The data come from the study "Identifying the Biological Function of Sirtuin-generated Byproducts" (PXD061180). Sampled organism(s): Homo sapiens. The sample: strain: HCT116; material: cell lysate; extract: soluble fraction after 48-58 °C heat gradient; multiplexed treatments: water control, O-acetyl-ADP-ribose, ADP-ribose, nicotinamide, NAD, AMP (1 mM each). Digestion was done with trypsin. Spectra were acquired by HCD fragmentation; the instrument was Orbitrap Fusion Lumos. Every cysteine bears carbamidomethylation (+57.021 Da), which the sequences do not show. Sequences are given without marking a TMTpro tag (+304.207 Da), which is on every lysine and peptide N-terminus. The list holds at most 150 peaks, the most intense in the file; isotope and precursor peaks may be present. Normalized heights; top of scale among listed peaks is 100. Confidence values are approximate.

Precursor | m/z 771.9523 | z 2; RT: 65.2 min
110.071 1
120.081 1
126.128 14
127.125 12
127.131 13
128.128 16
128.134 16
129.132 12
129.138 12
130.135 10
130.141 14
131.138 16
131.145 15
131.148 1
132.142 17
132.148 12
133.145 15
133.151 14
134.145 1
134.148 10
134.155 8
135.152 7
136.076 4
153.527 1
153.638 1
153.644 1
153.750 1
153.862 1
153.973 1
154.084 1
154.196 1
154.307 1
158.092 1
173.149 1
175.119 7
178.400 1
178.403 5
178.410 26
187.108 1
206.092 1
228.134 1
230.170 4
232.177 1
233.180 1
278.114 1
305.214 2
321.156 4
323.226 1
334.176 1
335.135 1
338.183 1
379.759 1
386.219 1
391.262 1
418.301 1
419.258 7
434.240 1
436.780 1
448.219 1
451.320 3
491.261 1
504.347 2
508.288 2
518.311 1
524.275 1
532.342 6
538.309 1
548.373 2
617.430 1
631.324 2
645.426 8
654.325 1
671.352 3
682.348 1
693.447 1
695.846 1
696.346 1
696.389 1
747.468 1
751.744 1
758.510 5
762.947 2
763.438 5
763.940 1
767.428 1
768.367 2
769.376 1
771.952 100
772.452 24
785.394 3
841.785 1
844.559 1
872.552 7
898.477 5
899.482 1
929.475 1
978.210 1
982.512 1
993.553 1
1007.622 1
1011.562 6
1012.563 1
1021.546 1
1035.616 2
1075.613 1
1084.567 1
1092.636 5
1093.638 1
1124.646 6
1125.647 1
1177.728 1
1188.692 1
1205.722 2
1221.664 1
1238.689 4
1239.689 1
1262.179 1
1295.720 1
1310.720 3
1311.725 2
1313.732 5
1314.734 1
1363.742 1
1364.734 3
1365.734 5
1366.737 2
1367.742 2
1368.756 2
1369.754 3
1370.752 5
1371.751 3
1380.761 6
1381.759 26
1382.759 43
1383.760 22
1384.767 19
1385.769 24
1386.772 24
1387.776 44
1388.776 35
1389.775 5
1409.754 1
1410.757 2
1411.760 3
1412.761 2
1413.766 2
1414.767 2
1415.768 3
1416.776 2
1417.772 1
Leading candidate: NLLLNYGLYR (99%)
Modified residues: only the fixed ones | Precursor error: +0.6 ppm | Bond coverage: 9 of 9 | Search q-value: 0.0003 | Specificity: one end was not made by the enzyme
Assignments:
| m/z | ion |
|---|---|
| 175.119 | y1 |
| 338.183 | y2 |
| 508.288 | y4 |
| 671.352 | y5 |
| 785.394 | y6 |
| 898.477 | y7 |
| 1011.562 | y8 |
| 1124.646 | y9 |
| 419.258 | b1 |
| 532.342 | b2 |
| 645.426 | b3 |
| 758.510 | b4 |
| 872.552 | b5 |
| 1035.616 | b6 |
| 1092.636 | b7 |
| 1205.722 | b8 |
| 158.092 | y1-NH3 |
| 321.156 | y2-NH3 |
| 434.240 | y3-NH3 |
| 491.261 | y4-NH3 |
| 654.325 | y5-NH3 |
| 768.367 | y6-NH3 |
| 1075.613 | b7-NH3 |
| 1188.692 | b8-NH3 |
| 391.262 | a1 |
| 504.347 | a2 |
| 617.430 | a3 |
| 844.559 | a5 |
| 1007.622 | a6 |
| 1177.728 | a8 |
| 762.947 | prec-H2O++ |
| 763.438 | prec-NH3++ |
| 771.952 | prec++ |
| 334.176 | int YGL |
| 335.135 | int NYG |
| 448.219 | int LNYG |
| 136.076 | Y immonium |
| 305.214 | whole tag |
| 126.128 | tag reporter |
| 127.125 | tag reporter |
| 127.131 | tag reporter |
| 128.128 | tag reporter |
| 128.134 | tag reporter |
| 129.132 | tag reporter |
| 129.138 | tag reporter |
| 130.135 | tag reporter |
| 130.141 | tag reporter |
| 131.138 | tag reporter |
| 131.145 | tag reporter |
| 131.148 | tag reporter |
| 132.142 | tag reporter |
| 132.148 | tag reporter |
| 133.145 | tag reporter |
| 133.151 | tag reporter |
| 134.145 | tag reporter |
| 134.148 | tag reporter |
| 134.155 | tag reporter |
| 135.152 | tag reporter |
| 763.940 | prec-NH3++ iso1 |
| 769.376 | y6-NH3 iso1 |
| 772.452 | prec++ iso1 |
| 899.482 | y7 iso1 |
| 1012.563 | y8 iso1 |
| 1093.638 | b7 iso1 |
| 1125.647 | y9 iso1 |